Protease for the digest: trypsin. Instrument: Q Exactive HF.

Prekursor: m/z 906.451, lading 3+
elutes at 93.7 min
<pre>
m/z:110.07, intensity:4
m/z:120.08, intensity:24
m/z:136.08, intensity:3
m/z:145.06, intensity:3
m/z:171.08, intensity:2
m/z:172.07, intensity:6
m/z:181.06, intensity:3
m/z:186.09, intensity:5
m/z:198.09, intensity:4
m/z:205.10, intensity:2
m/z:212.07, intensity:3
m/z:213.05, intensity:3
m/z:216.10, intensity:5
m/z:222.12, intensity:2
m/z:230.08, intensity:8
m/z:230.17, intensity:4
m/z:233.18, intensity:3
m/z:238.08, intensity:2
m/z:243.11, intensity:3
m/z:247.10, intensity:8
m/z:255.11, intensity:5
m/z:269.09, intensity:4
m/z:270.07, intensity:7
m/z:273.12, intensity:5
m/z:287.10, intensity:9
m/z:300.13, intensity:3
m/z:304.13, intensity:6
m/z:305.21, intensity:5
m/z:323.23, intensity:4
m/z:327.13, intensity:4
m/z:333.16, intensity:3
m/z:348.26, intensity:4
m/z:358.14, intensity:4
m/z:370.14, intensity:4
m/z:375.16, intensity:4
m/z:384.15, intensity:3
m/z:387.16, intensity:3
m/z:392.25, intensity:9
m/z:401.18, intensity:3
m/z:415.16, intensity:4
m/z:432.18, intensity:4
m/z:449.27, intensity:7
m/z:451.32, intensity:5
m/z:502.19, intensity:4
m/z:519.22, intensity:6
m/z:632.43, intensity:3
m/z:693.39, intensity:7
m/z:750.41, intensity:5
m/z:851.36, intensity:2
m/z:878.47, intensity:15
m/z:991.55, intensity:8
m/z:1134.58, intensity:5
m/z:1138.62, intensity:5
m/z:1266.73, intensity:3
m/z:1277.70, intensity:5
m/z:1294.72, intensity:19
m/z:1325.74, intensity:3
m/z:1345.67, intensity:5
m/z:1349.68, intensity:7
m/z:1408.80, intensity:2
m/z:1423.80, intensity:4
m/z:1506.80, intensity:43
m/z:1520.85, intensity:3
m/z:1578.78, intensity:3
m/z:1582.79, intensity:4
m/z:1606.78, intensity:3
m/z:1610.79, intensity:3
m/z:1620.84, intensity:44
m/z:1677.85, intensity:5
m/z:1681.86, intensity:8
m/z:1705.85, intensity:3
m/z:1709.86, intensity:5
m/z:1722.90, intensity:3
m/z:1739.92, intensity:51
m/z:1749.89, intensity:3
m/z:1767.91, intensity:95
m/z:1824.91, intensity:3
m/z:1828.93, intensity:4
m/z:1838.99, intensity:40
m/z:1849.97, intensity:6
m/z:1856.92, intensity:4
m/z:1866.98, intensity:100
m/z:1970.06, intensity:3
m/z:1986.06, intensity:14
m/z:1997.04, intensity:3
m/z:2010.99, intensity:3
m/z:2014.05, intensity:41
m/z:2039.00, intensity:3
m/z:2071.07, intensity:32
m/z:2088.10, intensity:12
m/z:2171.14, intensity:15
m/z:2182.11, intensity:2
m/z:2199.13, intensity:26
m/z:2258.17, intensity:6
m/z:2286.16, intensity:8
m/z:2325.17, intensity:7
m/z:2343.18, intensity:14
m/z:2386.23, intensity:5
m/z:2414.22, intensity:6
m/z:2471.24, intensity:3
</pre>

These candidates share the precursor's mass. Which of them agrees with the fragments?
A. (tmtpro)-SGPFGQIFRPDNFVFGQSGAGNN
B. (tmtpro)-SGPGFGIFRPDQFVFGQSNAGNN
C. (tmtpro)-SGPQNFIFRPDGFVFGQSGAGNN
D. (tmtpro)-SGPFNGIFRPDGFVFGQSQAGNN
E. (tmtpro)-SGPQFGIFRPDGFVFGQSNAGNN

(tmtpro)-SGPFGQIFRPDNFVFGQSGAGNN, choice A. Counting the matched b and y ions gives 25 for A, 10 for B, 18 for C, 9 for D and 14 for E.

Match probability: 99%
Fragment ions:
120.08 → F immonium
145.06 → SG internal
172.07 → GN internal
186.09 → GQ internal
198.09 → QS-H2O internal
205.10 → FG internal
216.10 → QS internal
230.08 → y2-NH3
243.11 → AGN internal
247.10 → y2
255.11 → GQS-H2O internal
273.12 → GQS internal
287.10 → y3-NH3
300.13 → GAGN internal
304.13 → y3
305.21 → cleaved tag
327.13 → PDN internal
333.16 → FGQ internal
358.14 → y4-NH3
375.16 → y4
392.25 → b1
415.16 → y5-NH3
432.18 → y5
449.27 → b2
502.19 → y6-NH3
519.22 → y6
693.39 → b4
750.41 → b5
851.36 → y9
878.47 → b6
991.55 → b7
1134.58 → b18-H2O²⁺
1138.62 → b8
1266.73 → a9
1277.70 → b9-NH3
1294.72 → b9
1506.80 → b11
1620.84 → b12
1739.92 → a13
1749.89 → b13-H2O
1767.91 → b13
1838.99 → a14
1849.97 → b14-NH3
1866.98 → b14
1986.06 → a15
1997.04 → b15-NH3
2014.05 → b15
2071.07 → b16
2171.14 → a17
2182.11 → b17-NH3
2199.13 → b17
2258.17 → a18
2286.16 → b18
2325.17 → b19-H2O
2343.18 → b19
2386.23 → a20
2414.22 → b20
2471.24 → b21